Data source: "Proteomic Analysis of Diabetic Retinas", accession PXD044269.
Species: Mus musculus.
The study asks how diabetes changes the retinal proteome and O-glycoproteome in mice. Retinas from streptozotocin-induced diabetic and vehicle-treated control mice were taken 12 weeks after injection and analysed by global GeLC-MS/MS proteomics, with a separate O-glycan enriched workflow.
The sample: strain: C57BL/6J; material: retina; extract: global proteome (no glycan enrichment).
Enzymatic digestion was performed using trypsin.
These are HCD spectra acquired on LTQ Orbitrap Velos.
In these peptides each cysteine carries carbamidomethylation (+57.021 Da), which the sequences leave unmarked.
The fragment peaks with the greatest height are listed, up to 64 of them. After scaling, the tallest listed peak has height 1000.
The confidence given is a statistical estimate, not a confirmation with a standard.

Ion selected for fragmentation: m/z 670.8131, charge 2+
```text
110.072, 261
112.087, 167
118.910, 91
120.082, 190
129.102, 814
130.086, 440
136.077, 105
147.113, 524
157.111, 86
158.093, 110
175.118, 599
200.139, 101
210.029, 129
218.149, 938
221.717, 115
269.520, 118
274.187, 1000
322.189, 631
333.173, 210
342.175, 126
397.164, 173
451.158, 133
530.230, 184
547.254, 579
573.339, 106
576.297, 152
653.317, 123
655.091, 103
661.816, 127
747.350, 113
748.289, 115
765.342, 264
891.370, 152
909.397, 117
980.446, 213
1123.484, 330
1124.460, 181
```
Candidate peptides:
* RFQDW(diox)GSVDAK | 90%
Modifications: dioxidation on W5
Molecular formula: C58H85N17O20
Share of listed intensity explained: 53%
Cleavages seen: 6 of 10
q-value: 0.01
Source protein: Gamma-crystallin C (Crygc, Q61597)
Protein positions: 153-163
Observed mass: 1339.612 Da
Stretches of unproven order: R1-D4, G6-S7
Ions assigned:
y2: 218.149
y1-H2O: 129.102
b4: 547.254
y1: 147.113
y1-NH3: 130.086
b9: 1123.484
b5: 765.342
y3: 333.173
F immonium: 120.082
b4-NH3: 530.230
R-NH3 immonium: 112.087
y6: 576.297
b7-H2O: 891.370
prec-H2O++: 661.816
b7: 909.397
y2-H2O: 200.139